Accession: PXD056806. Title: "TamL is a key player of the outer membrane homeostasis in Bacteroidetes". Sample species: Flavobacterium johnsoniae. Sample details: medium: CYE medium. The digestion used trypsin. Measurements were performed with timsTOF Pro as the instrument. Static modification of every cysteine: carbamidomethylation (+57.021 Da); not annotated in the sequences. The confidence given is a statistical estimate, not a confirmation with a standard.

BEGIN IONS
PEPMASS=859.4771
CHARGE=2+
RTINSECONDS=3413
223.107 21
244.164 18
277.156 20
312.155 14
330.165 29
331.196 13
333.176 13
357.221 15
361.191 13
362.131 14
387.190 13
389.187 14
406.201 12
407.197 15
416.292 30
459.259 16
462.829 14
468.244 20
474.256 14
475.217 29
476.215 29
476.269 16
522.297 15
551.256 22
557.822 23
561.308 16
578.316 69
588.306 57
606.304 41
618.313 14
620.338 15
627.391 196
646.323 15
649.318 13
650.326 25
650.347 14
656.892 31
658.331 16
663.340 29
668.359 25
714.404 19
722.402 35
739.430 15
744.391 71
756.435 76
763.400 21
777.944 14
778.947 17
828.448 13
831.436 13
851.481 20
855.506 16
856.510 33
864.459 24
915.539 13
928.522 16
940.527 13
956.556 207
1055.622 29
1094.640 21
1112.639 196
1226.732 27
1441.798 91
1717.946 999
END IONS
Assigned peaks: {"y3 +LRK": 416.29, "y5 +PN": 627.39, "y6 +E": 756.44, "y7 +V": 855.51, "y8 +T": 956.56, "y9 +V": 1055.62, "y10 +G": 1112.64, "y12^2+ +SL": 656.89, "y13 +E": 1441.80, "y14^2+ +I": 777.94, "b2 +YI": 277.16, "b3 +E": 406.20, "b5 +SL": 606.30, "b6 +G": 663.34, "y10-18": 1094.64, "b4-18": 475.22, "b5-18": 588.31, "b7-18": 744.39, "a5": 578.32, "precursor": 1717.95, "int(IES-18)": 312.16, "int(IES)": 330.17, "int(ESLG)": 387.19}
Best candidate: YIESLGVTVEPNLRK, probability 0.99
Mods: none
Formula: C77H128N20O24
Theoretical neutral mass: 1716.9410 Da
Cleavages seen: 10 of 14
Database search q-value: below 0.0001
Protein: Aspartate carbamoyltransferase catalytic subunit (pyrB, A5FB79)
Location: 198-212
Protein's organism: Flavobacterium johnsoniae
Precursor neutral mass: 1716.940 Da
Residues the ladder does not order: S4-L5, P11-N12, L13-K15